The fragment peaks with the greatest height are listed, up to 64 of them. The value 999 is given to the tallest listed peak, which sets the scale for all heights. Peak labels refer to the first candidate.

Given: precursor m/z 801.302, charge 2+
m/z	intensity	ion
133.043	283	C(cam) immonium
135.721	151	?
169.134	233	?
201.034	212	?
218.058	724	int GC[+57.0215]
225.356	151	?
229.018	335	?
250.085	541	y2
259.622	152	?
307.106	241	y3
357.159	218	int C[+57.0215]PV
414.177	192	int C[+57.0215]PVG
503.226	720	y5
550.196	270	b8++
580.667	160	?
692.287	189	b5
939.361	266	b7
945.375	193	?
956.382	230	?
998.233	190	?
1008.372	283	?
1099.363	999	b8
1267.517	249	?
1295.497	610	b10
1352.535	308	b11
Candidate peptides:
* [+27.9949]-KKSC[+57.0215]C[+57.0215]SC[+57.0215]C[+57.0215]PVGC[+57.0215]A	0.30
* KK[+27.9949]SC[+57.0215]C[+57.0215]SC[+57.0215]C[+57.0215]PVGC[+57.0215]A	0.05
Observed mass: 1600.589 Da

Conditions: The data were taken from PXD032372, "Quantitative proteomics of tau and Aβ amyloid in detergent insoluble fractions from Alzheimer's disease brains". In terms of species, the sample is from Homo sapiens. Conditions of this sample: material: frontal cortex; clinical group: Alzheimer's disease. Digest: Lys-N. Instrument used: Orbitrap Eclipse. Fragmentation used: HCD.